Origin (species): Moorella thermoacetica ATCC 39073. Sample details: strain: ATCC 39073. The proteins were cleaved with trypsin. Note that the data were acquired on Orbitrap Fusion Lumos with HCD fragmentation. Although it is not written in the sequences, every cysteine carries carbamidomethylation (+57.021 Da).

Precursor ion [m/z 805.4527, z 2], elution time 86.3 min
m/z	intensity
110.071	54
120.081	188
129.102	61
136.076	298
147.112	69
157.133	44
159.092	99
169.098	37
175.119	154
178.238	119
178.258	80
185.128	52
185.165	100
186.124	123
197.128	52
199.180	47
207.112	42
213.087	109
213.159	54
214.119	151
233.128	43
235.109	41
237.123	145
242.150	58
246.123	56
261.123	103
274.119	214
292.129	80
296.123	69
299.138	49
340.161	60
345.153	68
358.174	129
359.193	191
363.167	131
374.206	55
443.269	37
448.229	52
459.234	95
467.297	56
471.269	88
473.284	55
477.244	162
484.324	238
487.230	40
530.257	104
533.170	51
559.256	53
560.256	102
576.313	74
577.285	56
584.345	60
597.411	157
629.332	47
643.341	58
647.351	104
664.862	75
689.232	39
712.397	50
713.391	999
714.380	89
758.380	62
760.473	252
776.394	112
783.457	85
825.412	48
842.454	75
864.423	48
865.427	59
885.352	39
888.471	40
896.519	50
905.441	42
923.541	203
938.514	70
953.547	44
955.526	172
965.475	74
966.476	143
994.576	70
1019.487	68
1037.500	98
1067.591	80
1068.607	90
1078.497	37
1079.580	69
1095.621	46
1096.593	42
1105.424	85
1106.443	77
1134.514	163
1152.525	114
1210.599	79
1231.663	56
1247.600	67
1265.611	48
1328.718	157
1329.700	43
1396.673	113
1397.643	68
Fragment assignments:
147.11 → y1
359.19 → y3
530.26 → y5
643.34 → y6
714.38 → y7
955.53 → y9
1068.61 → y10
1231.66 → y11
1328.72 → y12
664.86 → y12++
713.39 → y13++
185.13 → b2
896.52 → b8
129.10 → y1-H2O
825.41 → y8-NH3
157.13 → a2
242.15 → int(AIG)
358.17 → int(PPY)
374.21 → int(PYI)
584.35 → int(PPYII)
136.08 → imm. Y
Peptide: LAPPYIIQAIGNPDK
How sure: 0.99
Also possible: none close
Modified residues: none | Theoretical neutral mass: 1608.8875 Da | Matched intensity: 30% | Backbone bonds with an ion: 10 of 14 | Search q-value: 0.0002